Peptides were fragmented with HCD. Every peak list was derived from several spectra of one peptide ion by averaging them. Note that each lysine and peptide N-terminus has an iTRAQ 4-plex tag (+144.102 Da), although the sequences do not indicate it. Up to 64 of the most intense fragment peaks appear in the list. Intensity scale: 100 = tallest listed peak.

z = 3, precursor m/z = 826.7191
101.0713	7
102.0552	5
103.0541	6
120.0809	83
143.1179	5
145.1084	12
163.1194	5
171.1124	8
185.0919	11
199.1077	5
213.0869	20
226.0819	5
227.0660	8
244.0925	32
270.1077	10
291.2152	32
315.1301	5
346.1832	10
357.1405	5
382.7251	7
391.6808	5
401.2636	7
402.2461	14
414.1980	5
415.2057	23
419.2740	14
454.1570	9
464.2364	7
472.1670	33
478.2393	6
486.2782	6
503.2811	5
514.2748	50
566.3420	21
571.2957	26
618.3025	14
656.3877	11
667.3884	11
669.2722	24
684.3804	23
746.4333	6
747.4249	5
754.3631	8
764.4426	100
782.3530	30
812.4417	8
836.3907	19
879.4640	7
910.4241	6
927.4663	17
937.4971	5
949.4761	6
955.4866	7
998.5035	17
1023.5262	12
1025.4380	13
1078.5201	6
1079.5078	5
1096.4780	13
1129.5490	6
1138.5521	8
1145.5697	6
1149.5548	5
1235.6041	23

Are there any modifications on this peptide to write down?
Yes, list phosphorylation on S3.

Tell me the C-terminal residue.
Lysine (K).

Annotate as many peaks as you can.
291.2152 -> y1+ +K | 419.2740 -> y2+ +Q | 566.3420 -> y3+ +F | 667.3884 -> y4+ +T | 764.4426 -> y5+ +P | 382.7251 -> y5++ | 879.4640 -> y6+ +D | 1023.5262 -> y8+ +GS | 1138.5521 -> y9+ +D | 1235.6041 -> y10+ +P | 618.3025 -> y10++ | 346.1832 -> b2+ +SN | 669.2722 -> b5+ +S[Phospho]VG | 782.3530 -> b6+ +I | 910.4241 -> b7+ +Q | 1025.4380 -> b8+ +D | 1096.4780 -> b9+ +A | 401.2636 -> y2-H2O+ | 402.2461 -> y2-NH3+ | 746.4333 -> y5-H2O+ | 747.4249 -> y5-NH3+ | 949.4761 -> y7-NH3+ | 415.2057 -> b3-H3PO4+ | 514.2748 -> b4-H3PO4+ | 571.2957 -> b5-H3PO4+ | 684.3804 -> b6-H3PO4+ | 812.4417 -> b7-H3PO4+ | 927.4663 -> b8-H3PO4+ | 998.5035 -> b9-H3PO4+ | 1145.5697 -> b10-H3PO4+ | 754.3631 -> a6+ | 143.1179 -> internal-GI-CO | 171.1124 -> internal-GI | 185.0919 -> internal-PD-CO | 199.1077 -> internal-PT | 213.0869 -> internal-PD | 244.0925 -> internal-QD | 270.1077 -> internal-PDG | 315.1301 -> internal-QDA | 357.1405 -> internal-PDGS | 414.1980 -> internal-GIQD | 472.1670 -> internal-PDGSD | 101.0713 -> immonium Q | 120.0809 -> immonium F | 145.1084 -> tag ion

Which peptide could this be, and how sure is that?
1. SNS[Phospho]VGIQDAFPDGSDPTFQK (prob. 0.98)